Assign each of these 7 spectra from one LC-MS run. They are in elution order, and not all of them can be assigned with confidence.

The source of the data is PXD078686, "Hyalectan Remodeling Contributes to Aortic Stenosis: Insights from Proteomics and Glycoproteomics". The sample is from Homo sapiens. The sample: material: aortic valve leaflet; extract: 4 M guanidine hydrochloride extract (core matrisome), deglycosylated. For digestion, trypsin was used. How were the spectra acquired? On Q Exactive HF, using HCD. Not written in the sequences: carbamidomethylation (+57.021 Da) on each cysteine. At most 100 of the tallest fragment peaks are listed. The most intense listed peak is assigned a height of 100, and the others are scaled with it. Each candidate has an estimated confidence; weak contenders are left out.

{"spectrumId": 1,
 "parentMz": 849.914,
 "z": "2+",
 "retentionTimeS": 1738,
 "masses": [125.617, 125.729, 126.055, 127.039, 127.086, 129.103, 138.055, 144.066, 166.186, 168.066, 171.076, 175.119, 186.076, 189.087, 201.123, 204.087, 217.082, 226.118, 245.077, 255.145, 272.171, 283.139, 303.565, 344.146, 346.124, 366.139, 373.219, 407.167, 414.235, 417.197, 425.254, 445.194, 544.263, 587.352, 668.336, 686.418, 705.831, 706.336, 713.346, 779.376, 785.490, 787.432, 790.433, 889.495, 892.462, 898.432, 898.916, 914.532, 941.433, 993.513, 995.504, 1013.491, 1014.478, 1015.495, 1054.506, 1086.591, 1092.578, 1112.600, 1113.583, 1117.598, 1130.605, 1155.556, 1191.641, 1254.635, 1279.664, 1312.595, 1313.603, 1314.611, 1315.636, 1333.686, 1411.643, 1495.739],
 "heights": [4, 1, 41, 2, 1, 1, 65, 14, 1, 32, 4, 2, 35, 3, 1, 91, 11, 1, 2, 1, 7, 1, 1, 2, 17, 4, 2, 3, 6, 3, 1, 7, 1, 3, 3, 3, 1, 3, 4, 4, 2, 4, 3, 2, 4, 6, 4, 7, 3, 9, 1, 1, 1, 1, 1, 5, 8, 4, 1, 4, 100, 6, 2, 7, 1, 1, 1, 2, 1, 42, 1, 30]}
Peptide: TDEVVTLTPR with O-linked sugar of composition HexNAc2Hex1 (+568.212 Da); the site is not settled (fairly confident, 90%)
Fragment ions: oxonium HexNAc fragment at 138.055, oxonium HexNAc fragment at 144.066, oxonium HexNAc-2H2O at 168.066, y1 at 175.119, oxonium HexNAc-H2O at 186.076, a2 at 189.087, int. VT at 201.123, oxonium HexNAc at 204.087, b2 at 217.082, int. DE at 245.077, y2-NH3 at 255.145, y2 at 272.171, int. DEV at 344.146, b3 at 346.124, oxonium HexHexNAc at 366.139, y3 at 373.219, a4 at 417.197, b4 at 445.194, b5 at 544.263, y5 at 587.352, y6 at 686.418, y7 at 785.490, y8 at 914.532, Y0 at 1130.605, Y1 at 1333.686

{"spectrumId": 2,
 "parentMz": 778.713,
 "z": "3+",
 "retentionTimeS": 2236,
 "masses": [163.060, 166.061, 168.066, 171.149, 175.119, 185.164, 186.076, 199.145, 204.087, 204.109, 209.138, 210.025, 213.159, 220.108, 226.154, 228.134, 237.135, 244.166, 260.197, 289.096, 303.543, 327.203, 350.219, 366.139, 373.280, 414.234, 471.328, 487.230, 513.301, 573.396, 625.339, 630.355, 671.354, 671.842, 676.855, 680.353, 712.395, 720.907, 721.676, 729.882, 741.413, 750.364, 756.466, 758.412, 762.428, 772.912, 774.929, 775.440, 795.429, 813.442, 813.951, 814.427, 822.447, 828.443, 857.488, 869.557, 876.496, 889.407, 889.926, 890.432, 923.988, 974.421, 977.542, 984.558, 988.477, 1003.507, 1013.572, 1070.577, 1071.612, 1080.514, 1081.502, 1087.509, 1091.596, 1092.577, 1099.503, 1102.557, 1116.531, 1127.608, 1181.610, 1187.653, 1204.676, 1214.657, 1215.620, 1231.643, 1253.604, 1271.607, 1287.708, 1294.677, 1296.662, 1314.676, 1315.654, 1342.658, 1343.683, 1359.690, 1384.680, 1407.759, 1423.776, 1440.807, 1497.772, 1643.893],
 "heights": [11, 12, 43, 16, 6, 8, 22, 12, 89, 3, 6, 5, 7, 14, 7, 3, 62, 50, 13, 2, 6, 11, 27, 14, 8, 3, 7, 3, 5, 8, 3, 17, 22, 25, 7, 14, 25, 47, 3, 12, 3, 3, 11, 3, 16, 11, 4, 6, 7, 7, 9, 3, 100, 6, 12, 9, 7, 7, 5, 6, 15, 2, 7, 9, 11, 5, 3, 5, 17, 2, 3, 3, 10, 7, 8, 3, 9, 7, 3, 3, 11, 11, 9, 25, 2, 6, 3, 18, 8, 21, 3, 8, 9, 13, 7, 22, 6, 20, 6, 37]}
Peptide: VHIN(+892.32)TTSDSILLK as its M+1 isotope (fairly confident, 90%)
Fragment ions: oxonium HexNAc-2H2O at 168.066, oxonium HexNAc-H2O at 186.076, oxonium HexNAc at 204.087, a2 at 209.138, int. IN at 228.134, b2 at 237.135, y2 at 260.197, b3 at 350.219, oxonium HexHexNAc at 366.139, y3 at 373.280, y5 at 573.396, Y0^2 at 720.907, Y1^2 at 822.447, y8 at 876.496, Y2^2 at 923.988, y9 at 977.542, y10 at 1091.596, b11 at 1181.610, y11-NH3 at 1187.653, y11 at 1204.676, b12 at 1294.677, Y0 at 1440.807, Y1 at 1643.893

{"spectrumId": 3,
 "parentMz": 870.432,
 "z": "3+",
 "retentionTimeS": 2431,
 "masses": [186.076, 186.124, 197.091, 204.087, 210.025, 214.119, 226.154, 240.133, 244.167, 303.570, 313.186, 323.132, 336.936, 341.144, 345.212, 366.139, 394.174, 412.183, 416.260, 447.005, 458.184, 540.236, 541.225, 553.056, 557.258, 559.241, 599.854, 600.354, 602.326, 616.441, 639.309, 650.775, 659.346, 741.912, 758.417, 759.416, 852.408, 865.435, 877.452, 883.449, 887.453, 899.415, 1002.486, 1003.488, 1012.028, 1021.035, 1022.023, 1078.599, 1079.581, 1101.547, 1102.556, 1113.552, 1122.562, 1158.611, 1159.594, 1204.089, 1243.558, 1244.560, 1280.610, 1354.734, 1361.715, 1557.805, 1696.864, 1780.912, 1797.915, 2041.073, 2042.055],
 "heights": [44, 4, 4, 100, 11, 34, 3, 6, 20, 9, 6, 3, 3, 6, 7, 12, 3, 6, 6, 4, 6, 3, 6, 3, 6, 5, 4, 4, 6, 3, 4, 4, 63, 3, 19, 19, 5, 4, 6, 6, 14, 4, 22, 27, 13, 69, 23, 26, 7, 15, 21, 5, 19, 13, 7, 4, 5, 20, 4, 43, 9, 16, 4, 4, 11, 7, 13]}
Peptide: no reliable match

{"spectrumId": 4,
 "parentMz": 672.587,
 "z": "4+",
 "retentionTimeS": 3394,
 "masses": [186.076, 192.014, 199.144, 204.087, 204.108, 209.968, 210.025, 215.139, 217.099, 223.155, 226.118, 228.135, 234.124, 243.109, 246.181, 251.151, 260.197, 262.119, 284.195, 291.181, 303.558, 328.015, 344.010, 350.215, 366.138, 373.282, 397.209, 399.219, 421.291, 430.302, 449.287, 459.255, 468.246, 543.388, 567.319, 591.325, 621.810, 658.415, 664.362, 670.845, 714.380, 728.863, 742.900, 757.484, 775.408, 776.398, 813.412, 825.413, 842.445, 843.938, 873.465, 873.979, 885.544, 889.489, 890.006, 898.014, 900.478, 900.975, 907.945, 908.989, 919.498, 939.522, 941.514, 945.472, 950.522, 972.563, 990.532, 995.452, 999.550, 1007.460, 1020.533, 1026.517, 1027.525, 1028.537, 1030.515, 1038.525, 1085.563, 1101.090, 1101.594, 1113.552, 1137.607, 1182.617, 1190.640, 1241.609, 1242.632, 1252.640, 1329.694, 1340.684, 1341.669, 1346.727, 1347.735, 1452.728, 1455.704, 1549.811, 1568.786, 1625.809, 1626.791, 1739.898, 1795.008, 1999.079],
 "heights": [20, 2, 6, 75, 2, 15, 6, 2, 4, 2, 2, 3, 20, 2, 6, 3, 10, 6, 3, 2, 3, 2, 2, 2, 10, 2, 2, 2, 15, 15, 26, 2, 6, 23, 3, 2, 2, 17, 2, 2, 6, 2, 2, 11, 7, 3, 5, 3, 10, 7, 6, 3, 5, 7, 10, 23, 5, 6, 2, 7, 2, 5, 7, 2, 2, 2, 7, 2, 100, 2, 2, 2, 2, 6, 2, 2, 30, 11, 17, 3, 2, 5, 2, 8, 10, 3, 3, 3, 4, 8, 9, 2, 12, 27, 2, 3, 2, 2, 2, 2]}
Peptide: VVLHPN(+892.32)YSQVDIGLIK (fairly confident, 90%)
Fragment ions: oxonium HexNAc-H2O at 186.076, b2 at 199.144, oxonium HexNAc at 204.087, int. LH-CO at 223.155, int. QV at 228.135, int. LH at 251.151, y2 at 260.197, int. IGL at 284.195, oxonium HexHexNAc at 366.138, y3 at 373.282, a4 at 421.291, y4 at 430.302, b4 at 449.287, y5 at 543.388, y6 at 658.415, y7 at 757.484, y8 at 885.544, Y0^2 at 898.014, y9 at 972.563, Y1^2 at 999.550, b9-H2O at 1020.533, b9 at 1038.525, Y2^2 at 1101.090, Y2^2 isotope at 1101.594, b10 at 1137.607, b11 at 1252.640, y12-NH3 at 1329.694, y12 at 1346.727, y12 isotope at 1347.735, Y0 at 1795.008

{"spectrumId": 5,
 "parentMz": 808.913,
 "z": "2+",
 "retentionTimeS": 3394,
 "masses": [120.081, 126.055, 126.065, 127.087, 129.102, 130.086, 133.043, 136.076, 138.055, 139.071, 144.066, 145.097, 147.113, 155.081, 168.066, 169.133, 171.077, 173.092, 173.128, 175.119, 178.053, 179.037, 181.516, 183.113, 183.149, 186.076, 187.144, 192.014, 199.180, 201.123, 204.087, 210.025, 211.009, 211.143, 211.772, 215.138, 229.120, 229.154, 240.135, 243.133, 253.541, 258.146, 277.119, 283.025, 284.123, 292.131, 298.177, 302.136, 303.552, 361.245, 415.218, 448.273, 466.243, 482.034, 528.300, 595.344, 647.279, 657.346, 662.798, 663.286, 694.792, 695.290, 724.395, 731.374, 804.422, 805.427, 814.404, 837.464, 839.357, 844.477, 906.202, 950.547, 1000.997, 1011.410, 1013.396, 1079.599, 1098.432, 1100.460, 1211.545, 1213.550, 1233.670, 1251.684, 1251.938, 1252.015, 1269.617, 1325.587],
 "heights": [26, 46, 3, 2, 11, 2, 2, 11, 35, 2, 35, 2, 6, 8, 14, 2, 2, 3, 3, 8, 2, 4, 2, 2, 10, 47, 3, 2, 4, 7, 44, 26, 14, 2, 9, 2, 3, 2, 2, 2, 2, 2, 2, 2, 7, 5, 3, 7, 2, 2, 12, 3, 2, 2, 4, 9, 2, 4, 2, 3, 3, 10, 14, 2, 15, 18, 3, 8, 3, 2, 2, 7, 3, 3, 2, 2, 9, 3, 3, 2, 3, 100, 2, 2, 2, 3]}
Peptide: ATELIEFSTIK with O-linked sugar of composition HexNAc1Hex1 (+365.132 Da) (unlocalised) (fairly confident, 90%)
Fragment ions: imm. F at 120.081, y1-H2O at 129.102, y1-NH3 at 130.086, oxonium HexNAc fragment at 138.055, oxonium HexNAc fragment at 144.066, a2 at 145.097, y1 at 147.113, b2-H2O at 155.081, oxonium HexNAc-2H2O at 168.066, b2 at 173.092, oxonium HexNAc-H2O at 186.076, int. TI-CO at 187.144, oxonium HexNAc at 204.087, int. TI at 215.138, int. EL at 243.133, int. EF at 277.119, b3-H2O at 284.123, y5^2 at 298.177, b3 at 302.136, y3 at 361.245, b4 at 415.218, y4 at 448.273, b5 at 528.300, y5 at 595.344, b6 at 657.346, y6 at 724.395, b7 at 804.422, y7 at 837.464, y8 at 950.547, y9 at 1079.599, Y0 at 1251.684

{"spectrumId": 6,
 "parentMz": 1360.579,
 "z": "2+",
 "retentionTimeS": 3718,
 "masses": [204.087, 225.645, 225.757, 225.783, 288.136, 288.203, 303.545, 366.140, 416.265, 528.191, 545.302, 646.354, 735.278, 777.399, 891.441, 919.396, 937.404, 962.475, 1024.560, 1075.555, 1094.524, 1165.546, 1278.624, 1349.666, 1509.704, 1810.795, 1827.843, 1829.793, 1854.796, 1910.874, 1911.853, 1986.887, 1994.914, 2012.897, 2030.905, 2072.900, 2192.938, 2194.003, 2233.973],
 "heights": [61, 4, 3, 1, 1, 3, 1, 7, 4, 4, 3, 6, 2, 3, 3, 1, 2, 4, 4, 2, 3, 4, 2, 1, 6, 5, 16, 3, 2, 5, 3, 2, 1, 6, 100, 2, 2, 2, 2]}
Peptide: GTFTDCALAN(+892.32)MTEQIR (fairly confident, 90%)
Fragment ions: oxonium HexNAc at 204.087, b3-H2O at 288.136, y2 at 288.203, oxonium HexHexNAc at 366.140, y3 at 416.265, oxonium Hex2HexNAc at 528.191, y4 at 545.302, y5 at 646.354, b7-H2O at 735.278, y6 at 777.399, y7 at 891.441, b9-H2O at 919.396, b9 at 937.404, y8 at 962.475, y9 at 1075.555, Y0 at 1827.843, Y1 at 2030.905, Y2 at 2233.973

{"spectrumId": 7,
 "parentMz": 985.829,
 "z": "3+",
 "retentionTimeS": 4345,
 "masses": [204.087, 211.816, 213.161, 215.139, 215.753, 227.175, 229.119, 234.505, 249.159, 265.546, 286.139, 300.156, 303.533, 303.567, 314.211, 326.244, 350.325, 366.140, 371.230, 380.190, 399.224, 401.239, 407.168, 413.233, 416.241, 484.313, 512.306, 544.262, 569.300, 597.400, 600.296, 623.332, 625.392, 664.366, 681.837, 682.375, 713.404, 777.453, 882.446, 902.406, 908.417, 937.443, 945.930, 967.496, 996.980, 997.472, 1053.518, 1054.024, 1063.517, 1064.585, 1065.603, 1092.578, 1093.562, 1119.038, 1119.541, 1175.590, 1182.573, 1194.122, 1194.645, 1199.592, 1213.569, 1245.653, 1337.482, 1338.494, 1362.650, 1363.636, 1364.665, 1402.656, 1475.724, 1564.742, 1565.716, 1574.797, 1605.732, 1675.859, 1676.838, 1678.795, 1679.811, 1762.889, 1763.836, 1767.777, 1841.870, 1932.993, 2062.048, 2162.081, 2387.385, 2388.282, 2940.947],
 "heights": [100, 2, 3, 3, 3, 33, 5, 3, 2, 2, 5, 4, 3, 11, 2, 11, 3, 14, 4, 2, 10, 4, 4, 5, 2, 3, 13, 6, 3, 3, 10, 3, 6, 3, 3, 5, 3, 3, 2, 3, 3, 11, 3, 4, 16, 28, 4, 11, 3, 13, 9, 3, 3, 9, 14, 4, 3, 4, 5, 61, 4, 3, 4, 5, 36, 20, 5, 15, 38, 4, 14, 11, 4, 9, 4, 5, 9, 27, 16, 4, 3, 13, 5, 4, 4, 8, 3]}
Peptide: ILVEGISTVIYPSLQTEMTHR with O-linked sugar of composition HexNAc2Hex1 (+568.212 Da); the site is not settled (fairly confident, 90%)
Fragment ions: oxonium HexNAc at 204.087, int. LV at 213.161, b2 at 227.175, int. VE at 229.119, int. VEG at 286.139, int. EGI at 300.156, int. TVI at 314.211, b3 at 326.244, oxonium HexHexNAc at 366.140, int. LVEG at 399.224, int. ISTV at 401.239, y3 at 413.233, a5 at 484.313, b5 at 512.306, y4 at 544.262, a6 at 597.400, y10^2 at 600.296, b6 at 625.392, y11^2 at 681.837, y7 at 902.406, y8-H2O at 997.472, y10-NH3 at 1182.573, Y0^2 at 1194.122, y10 at 1199.592, y11 at 1362.650, y12 at 1475.724, y13 at 1574.797, y14 at 1675.859, y15 at 1762.889, y17 at 1932.993, y18 at 2062.048